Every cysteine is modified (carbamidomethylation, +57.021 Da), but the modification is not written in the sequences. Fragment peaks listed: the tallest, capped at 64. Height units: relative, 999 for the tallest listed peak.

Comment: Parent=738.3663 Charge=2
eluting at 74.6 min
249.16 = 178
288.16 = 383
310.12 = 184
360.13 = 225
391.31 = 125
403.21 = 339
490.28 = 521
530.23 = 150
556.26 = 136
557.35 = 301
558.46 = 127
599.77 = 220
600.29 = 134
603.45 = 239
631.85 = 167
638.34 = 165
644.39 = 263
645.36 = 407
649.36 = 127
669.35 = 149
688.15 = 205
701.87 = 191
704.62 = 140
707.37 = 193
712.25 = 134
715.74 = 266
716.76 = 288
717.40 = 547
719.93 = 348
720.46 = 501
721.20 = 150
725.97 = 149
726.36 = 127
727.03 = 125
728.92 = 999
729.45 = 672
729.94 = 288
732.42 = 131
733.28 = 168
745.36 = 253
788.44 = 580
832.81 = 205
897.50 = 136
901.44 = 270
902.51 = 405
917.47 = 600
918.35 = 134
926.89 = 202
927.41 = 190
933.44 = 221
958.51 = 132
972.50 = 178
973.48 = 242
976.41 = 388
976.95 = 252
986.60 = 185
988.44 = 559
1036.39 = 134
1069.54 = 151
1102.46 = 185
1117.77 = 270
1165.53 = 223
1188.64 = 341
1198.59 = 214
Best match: LSSAEAEANLSDLR (99%)
Modifications: none | Monoisotopic mass: 1474.7264 Da | Matched intensity: 34% | Backbone bonds with an ion: 9 of 13 | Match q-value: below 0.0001 | Protein match: Transcription elongation factor S-II (AB1Y20_017121, A0AB34IBS1) | Species: Prymnesium parvum | Neutral mass: 1474.718 Da
Interpreted peaks: 403.21 [y3], 490.28 [y4], 603.45 [y5], 717.40 [y6], 788.44 [y7], 917.47 [y8], 988.44 [y9], 1188.64 [y11], 638.34 [y12^2], 986.60 [b10], 958.51 [a10], 288.16 [b3 or y2], 728.92 [precursor-H2O^2], 918.35 [y8+i]

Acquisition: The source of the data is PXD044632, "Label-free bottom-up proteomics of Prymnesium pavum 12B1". Taxon: Prymnesium parvum. Conditions of this sample: strain: 12B1; material: lyophilized cell pellet; extract: tryptic peptides (urea/SDS lysate). Peptides were generated by digestion with trypsin. Setup: Orbitrap Fusion, CID. MS2 resolution: low (0.5 m/z tolerance).